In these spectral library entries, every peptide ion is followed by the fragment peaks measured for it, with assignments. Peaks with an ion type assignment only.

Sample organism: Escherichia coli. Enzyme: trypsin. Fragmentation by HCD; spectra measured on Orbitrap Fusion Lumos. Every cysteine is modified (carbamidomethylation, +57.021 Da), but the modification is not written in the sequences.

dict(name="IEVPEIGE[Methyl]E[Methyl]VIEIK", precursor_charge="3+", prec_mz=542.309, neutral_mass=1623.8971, masses=np.array([173.093,201.088,215.140,227.103,243.135,260.198,300.156,340.188,342.204,344.146,363.725,371.230,372.729,389.241,397.210,435.254,439.257,472.771,485.264,502.326,536.306,568.300,601.394,642.361,681.384,691.895,692.396,720.392,738.407,744.453,881.465,887.511,944.533,1024.523,1057.615]), heights=np.array([111,146,352,254,742,386,102,269,435,145,183,84,94,228,213,226,91,193,106,610,132,661,750,358,348,162,172,87,528,999,533,263,661,171,84]), ion=["internal GE[Methyl]-CO","internal GE[Methyl]","a2","internal PE","b2","y2","internal EIG","internal PEI","b3","internal GE[Methyl]E[Methyl]","y6-H2O^2+","y3-H2O","y6^2+","y3","internal PEIG","y7-H2O^2+","b4","y8^2+","internal E[Methyl]VIE","y4","parent-H2O^3+","b5","y5","y11^2+","b6","y12^2+","y12^2+ iso1","b7-H2O","b7","y6","b8","y7","y8","b9","y9"])
ID confidence: fairly confident, 90%